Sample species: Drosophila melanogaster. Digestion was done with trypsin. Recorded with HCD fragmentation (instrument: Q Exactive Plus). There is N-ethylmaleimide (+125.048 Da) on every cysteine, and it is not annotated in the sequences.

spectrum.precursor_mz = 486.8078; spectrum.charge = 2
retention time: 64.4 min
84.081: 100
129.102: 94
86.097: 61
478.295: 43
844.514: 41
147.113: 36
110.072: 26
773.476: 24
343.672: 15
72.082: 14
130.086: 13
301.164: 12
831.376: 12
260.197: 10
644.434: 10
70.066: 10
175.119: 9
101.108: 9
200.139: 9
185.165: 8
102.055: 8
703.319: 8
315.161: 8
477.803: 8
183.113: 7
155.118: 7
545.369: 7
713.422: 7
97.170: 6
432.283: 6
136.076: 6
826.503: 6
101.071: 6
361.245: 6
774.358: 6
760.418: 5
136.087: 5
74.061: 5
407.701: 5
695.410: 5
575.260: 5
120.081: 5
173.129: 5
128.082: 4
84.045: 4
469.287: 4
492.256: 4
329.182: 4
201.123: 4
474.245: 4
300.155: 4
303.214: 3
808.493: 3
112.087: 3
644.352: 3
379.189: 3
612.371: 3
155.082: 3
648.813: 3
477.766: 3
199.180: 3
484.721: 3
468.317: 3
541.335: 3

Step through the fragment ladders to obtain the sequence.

Given a precursor m/z of 486.8078 and a charge of 2+, the neutral mass equals 971.601 Da.

y series | from C-terminus | start H2O + H+ (19.018):
y1 147.113: +128.095 = K
y2 260.197: +113.084 = L/I
y3 361.245: +101.048 = T
y4 432.283: +71.038 = A
y5 545.369: +113.086 = L/I
y6 644.434: +99.065 = V
y7 773.476: +129.042 = E
y8 844.514: +71.038 = A
Remainder from the last y ion to MH+: 128.09 = K

b series, reading in from the N-terminus, initial value a proton (1.007):
b2 200.139: +199.132 = a gap (could be A + K, in either order)
b3 329.182: +129.043 = E
b5 541.335: +212.153 = a gap (could be L/I + V, in either order)
b6 612.371: +71.036 = A
b7 713.422: +101.051 = T
b8 826.503: +113.081 = L/I
How far from the last b ion to MH+ minus water? 128.09 = K

KAEVLATLK matches; calculated mass 971.602 Da. The mass differences alone cannot distinguish L from I.

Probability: 0.99
Fragment ions:
imm K-NH3 84.08
y1-H2O 129.10
imm L/I 86.10
p-NH3^2 478.30
y8 844.51
y1 147.11
y7 773.48
imm V 72.08
y1-NH3 130.09
y2 260.20
y6 644.43
a1 101.11
b2 200.14
imm E 102.06
p-H2O^2 477.80
b2-NH3 183.11
y5 545.37
b7 713.42
y4 432.28
b8 826.50
y3 361.25
imm T 74.06
b7-H2O 695.41
imm E-H2O 84.05
b3 329.18
internal AEV 300.16
b8-H2O 808.49
b6 612.37
b5 541.34